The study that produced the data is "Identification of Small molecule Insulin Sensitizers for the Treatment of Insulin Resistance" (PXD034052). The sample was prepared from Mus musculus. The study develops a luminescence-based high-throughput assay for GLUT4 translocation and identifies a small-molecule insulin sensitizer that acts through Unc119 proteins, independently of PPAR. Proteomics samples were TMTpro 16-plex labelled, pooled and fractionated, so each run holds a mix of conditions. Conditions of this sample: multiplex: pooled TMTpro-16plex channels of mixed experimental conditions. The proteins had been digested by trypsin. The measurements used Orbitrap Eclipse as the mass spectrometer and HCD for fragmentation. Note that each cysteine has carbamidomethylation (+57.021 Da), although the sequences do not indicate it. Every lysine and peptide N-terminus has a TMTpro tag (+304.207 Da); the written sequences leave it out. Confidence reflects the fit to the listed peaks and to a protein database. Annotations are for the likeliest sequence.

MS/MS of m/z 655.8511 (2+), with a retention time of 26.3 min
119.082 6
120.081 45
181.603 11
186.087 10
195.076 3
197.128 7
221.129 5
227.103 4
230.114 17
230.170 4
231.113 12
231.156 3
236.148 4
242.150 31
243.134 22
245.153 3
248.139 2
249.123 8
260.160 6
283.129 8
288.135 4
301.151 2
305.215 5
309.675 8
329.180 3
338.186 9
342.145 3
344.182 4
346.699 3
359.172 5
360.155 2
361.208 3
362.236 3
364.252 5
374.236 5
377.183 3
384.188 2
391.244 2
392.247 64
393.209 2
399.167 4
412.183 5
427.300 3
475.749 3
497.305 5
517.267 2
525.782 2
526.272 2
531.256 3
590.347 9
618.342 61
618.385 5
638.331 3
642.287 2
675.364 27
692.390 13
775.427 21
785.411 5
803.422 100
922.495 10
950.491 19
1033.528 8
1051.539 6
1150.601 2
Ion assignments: 260.160 -> y2; 361.208 -> y3; 392.247 -> b1; 618.342 -> b3; 675.364 -> b4; 803.422 -> b5; 950.491 -> b6; 1051.539 -> b7; 242.150 -> y2-H2O; 243.134 -> y2-NH3; 344.182 -> y3-NH3; 785.411 -> b5-H2O; 1033.528 -> b7-H2O; 364.252 -> a1; 590.347 -> a3; 775.427 -> a5; 922.495 -> a6; 186.087 -> int(GQ); 221.129 -> int(FT-CO); 227.103 -> int(PE); 230.114 -> int(TQ); 231.113 -> int(FT-H2O); 249.123 -> int(FT); 359.172 -> int(QFT-H2O); 377.183 -> int(QFT); 412.183 -> int(PEGQ); 120.081 -> imm(F); 305.215 -> whole tag
Likeliest peptide: SPEGQFTQL (prob. 99%)
Modified residues: only the fixed ones; Chemical formula: C52[13C]7H92N12[15N]2O19; Theoretical neutral mass: 1309.6839 Da; Mass error: +2.9 ppm; Matched intensity: 78%; Cleavages seen: 6 of 8; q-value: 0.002; Protein: Phosphatidate cytidylyltransferase, mitochondrial (Tamm41, Q3TUH1); Protein's organism: Mus musculus; Precursor neutral mass: 1309.688 Da; Cleavage: one end was not made by the enzyme; Residues whose order the peaks leave open: P2-E3, Q8-L9